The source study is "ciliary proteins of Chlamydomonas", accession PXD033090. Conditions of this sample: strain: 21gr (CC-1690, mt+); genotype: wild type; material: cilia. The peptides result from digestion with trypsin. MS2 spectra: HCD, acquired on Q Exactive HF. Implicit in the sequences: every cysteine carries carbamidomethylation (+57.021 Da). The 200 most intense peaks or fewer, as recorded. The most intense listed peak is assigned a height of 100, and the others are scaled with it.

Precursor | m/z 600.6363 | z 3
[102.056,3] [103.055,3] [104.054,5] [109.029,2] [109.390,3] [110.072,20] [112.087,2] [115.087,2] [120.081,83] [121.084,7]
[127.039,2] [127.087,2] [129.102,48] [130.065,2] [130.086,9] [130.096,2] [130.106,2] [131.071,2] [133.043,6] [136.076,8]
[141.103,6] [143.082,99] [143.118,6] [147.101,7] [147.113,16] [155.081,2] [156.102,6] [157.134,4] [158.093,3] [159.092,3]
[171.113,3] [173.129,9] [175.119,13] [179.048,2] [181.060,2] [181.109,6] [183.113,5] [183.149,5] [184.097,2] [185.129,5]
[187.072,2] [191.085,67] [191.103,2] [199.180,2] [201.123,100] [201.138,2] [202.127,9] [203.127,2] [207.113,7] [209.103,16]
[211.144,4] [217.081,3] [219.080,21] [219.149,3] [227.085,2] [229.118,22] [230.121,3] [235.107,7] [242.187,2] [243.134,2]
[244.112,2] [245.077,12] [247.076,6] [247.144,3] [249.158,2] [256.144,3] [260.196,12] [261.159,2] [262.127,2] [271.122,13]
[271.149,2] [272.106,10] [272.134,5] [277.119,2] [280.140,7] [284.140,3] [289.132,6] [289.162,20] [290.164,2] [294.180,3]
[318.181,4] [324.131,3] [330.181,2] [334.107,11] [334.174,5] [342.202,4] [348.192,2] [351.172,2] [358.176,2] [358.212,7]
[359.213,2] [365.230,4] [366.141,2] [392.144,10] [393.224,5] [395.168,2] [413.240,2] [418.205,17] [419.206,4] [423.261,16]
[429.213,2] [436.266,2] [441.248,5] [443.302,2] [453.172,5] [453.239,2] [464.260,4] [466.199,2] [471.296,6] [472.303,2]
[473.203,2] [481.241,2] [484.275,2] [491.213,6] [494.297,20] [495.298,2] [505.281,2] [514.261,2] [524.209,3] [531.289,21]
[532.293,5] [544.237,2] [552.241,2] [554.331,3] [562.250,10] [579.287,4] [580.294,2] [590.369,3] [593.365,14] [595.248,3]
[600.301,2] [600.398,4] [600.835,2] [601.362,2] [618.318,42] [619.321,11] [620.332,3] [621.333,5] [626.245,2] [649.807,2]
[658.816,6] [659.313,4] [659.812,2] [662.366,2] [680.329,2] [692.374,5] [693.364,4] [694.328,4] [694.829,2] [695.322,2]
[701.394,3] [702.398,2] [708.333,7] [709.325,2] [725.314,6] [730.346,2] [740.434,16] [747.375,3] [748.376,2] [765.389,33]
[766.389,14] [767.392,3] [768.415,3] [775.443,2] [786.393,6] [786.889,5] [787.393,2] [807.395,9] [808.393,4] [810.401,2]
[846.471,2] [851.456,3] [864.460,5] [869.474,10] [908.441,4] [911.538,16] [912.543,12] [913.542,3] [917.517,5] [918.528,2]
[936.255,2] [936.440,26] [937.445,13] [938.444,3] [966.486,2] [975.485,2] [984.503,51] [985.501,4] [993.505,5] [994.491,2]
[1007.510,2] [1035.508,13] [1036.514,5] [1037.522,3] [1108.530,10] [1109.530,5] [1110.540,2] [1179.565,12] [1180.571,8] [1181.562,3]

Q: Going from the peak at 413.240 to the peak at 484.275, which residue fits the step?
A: The step is 71.035; alanine (A) has residue mass 71.037 and matches it.

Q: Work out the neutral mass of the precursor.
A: With 1.00728 as the proton mass, (m/z − 1.00728) × 3 = 1798.887 Da.

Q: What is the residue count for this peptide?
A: It contains 16 residues.

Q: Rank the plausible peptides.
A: DILAAHADEVFSLENR
Reliability: very strong, 99%
Could also be: -

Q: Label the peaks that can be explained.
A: imm(E) (102.056), imm(H) (110.072), imm(R-NH3) (112.087), imm(F) (120.081), imm(F) isotope (121.084), y1-NH3 (158.093), y1 (175.119), a2 (201.123), a2 isotope (202.127), b2 (229.118), b2 isotope (230.121), y2-H2O (271.149), y2-NH3 (272.134), internal AAH (280.140), y2 (289.162), y2 isotope (290.164), internal HAD (324.131), internal FSL-H2O (330.181), internal VFS (334.174), b3 (342.202), internal FSL (348.192), internal LAAH (393.224), internal AHAD (395.168), b4 (413.240), y3 (418.205), y3 isotope (419.206), internal HADE (453.172), b5 (484.275), internal DEVF (491.213), y4-NH3 (514.261), y4 (531.289), y4 isotope (532.293), y5 (618.318), y5 isotope (619.321), b6 (621.333), y11-H2O^2+ (649.807), y11^2+ (658.816), y11^2+ isotope (659.313), y11^2+ 2nd isotope (659.812), b7 (692.374), y12^2+ (694.328), y12^2+ isotope (694.829), y6-H2O (747.375), y6-H2O isotope (748.376), y6 (765.389), y6 isotope (766.389), y6 2nd isotope (767.392), y14^2+ (786.393), y14^2+ isotope (786.889), y14^2+ 2nd isotope (787.393), b8 (807.395), b8 isotope (808.393), y7 (864.460), a9 (908.441), b9 (936.440), b9 isotope (937.445), b9 2nd isotope (938.444), y8-H2O (975.485), y8 (993.505), a10 (1007.510), b10 (1035.508), b10 isotope (1036.514), b10 2nd isotope (1037.522), y9 (1108.530), y9 isotope (1109.530), y9 2nd isotope (1110.540), y10 (1179.565), y10 isotope (1180.571)

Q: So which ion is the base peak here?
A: The ion a2 accounts for m/z 201.123: the first 2 residues (DI), charge 1+, minus CO.